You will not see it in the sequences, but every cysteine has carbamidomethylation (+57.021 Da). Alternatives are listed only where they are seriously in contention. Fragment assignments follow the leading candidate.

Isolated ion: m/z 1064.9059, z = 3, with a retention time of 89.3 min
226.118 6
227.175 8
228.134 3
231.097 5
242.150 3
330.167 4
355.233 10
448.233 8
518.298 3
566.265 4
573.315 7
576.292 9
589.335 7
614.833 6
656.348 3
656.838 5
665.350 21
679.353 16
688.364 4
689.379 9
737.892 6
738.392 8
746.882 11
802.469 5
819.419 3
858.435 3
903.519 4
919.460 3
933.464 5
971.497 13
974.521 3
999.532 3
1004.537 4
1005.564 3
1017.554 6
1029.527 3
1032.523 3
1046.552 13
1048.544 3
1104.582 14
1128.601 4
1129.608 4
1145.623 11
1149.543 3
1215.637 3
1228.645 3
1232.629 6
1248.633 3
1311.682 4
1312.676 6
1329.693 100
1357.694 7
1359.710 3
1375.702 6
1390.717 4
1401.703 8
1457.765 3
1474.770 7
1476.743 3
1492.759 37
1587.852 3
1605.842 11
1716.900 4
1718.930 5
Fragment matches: 448.233 [y3+], 576.292 [y4+], 689.379 [y5+], 802.469 [y6+], 903.519 [y7+], 1017.554 [y8+], 1104.582 [y9+], 1232.629 [y10+], 1329.693 [y11+], 665.350 [y11++], 1492.759 [y12+], 746.882 [y12++], 1605.842 [y13+], 1718.930 [y14+], 227.175 [b2+], 355.233 [b3+], 518.298 [b4+], 589.335 [b5+], 819.419 [b7+], 933.464 [b8+], 1046.552 [b9+], 1145.623 [b10+], 1375.702 [b12+], 1474.770 [b13+], 1587.852 [b14+], 999.532 [y8-H2O+], 1311.682 [y11-H2O+], 1312.676 [y11-NH3+], 656.348 [y11-H2O++], 656.838 [y11-NH3++], 1029.527 [b9-NH3+], 1128.601 [b10-NH3+], 1228.645 [b11-H2O+], 1357.694 [b12-H2O+], 1457.765 [b13-NH3+], 226.118 [internal PQ], 228.134 [internal NL], 231.097 [internal TE], 242.150 [internal IQ], 330.167 [internal VTE], 1129.608 [b10-NH3+ M+1]
Call: LIQYATENLVTEVLIYPQSNTLLQCIR [0.99]
Modified residues: only the fixed ones
Chemical formula: C143H234N36O44S
Calculated monoisotopic mass: 3191.6900 Da
Precursor mass error: +1.8 ppm
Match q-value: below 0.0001
Stretches of unproven order: T6-E7, T11-E12, C25-R27

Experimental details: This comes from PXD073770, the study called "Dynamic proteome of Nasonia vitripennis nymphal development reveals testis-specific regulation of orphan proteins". Organism: Nasonia vitripennis. Proteins were proteolysed with trypsin. Spectrometer: Q Exactive HF.